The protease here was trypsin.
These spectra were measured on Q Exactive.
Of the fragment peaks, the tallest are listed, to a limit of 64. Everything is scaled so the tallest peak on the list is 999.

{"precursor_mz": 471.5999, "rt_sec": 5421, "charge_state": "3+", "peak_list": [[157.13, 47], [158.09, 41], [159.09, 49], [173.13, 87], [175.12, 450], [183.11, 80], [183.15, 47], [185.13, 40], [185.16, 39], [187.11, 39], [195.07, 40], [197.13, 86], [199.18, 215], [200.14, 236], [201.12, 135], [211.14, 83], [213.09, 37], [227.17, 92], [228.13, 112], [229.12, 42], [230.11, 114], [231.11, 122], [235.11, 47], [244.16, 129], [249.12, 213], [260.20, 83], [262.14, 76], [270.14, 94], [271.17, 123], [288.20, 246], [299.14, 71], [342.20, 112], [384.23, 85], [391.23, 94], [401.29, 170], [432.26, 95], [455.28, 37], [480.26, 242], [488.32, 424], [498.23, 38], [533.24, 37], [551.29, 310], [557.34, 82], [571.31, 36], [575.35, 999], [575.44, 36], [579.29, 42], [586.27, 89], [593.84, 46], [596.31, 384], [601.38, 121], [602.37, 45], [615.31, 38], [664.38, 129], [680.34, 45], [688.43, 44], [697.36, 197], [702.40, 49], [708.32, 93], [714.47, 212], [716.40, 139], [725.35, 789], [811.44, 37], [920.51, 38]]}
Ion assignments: 158.09 (y1-NH3) | 173.13 (internal-IS-CO) | 175.12 (y1) | 183.11 (internal-IS-H2O) | 199.18 (internal-II-CO) | 200.14 (a2) | 201.12 (internal-IS) | 213.09 (internal-PD) | 227.17 (internal-II) | 228.13 (b2) | 271.17 (y2-NH3) | 288.20 (y2) | 384.23 (b3) | 401.29 (y3) | 488.32 (y4) | 498.23 (internal-RPDE) | 557.34 (y5-H2O) | 575.35 (y5) | 579.29 (b5-NH3) | 596.31 (b5) | 688.43 (y6) | 697.36 (a6) | 708.32 (b6-NH3) | 725.35 (b6)
Rank 1: NIRPDEISSIIR
How sure: 99%
Runners-up: -
PTMs: none; Molecular formula: C60H105N19O20; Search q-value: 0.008; Peptide ends: one end was not made by the enzyme; Residues the ladder does not order: N1-I2, P4-D5